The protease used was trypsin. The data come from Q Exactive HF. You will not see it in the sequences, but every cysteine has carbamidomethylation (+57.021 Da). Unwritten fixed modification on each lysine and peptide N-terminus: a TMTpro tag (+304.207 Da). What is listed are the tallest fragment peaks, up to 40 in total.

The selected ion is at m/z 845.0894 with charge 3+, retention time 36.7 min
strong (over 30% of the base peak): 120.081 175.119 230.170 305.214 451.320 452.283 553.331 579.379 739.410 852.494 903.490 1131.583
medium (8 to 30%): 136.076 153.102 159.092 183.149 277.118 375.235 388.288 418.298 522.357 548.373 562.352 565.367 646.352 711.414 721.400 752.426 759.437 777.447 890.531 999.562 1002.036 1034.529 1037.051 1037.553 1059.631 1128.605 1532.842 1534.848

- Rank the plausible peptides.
  #1 FTWLFENCPMGSLAAESIR (firm, 99%)

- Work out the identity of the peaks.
  175.12 y_1; 375.24 y_3; 646.35 y_6; 759.44 y_7; 903.49 y_9; 1034.53 y_10; 1131.58 y_11; 452.28 b_1; 553.33 b_2; 739.41 b_3; 852.49 b_4; 999.56 b_5; 1128.61 b_6; 721.40 b_3-H2O; 711.41 a_3; 277.12 internal-FE; 120.08 Imm-F; 159.09 Imm-W; 305.21 whole tag